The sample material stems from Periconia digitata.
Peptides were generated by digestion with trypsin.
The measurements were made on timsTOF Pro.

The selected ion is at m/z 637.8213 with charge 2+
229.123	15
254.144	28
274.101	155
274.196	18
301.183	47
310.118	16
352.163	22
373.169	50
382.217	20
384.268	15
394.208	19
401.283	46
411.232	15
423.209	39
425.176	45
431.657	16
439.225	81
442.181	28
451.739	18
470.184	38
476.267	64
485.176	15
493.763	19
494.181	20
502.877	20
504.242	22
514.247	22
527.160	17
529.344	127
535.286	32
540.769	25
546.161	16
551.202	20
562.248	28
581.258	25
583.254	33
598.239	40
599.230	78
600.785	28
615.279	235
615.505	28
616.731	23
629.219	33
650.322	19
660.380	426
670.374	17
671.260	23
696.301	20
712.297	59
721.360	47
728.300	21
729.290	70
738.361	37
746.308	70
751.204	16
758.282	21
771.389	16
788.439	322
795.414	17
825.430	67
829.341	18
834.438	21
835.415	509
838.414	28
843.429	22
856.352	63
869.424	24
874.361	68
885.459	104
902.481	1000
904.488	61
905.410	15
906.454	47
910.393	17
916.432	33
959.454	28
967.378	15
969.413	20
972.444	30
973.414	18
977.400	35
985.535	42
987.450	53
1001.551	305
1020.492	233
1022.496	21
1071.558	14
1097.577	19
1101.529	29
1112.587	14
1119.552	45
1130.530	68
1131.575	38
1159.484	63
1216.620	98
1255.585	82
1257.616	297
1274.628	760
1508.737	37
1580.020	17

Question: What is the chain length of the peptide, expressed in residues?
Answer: Residue count: 11.

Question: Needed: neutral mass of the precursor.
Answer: Result 1273.628 Da; calc: (m/z − 1.00728) × 2.

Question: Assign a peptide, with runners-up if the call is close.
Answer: SGEVNQMQLLR (0.99)

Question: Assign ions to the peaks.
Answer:
274.101: b3
373.169: b4
401.283: y3
451.739: y7^2+
470.184: b5-17
529.344: y4
598.239: b6-17
660.380: y5
728.300: b7-18
729.290: b7-17
746.308: b7
788.439: y6
856.352: b8-18
874.361: b8
885.459: y7-17
902.481: y7
959.454: a9
987.450: b9
1001.551: y8
1112.587: y9-18

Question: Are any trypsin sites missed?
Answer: The peptide contains none.

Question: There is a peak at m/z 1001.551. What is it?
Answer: The annotation at m/z 1001.551 is y8, which stands for the last 8 residues (VNQMQLLR), charge 1+.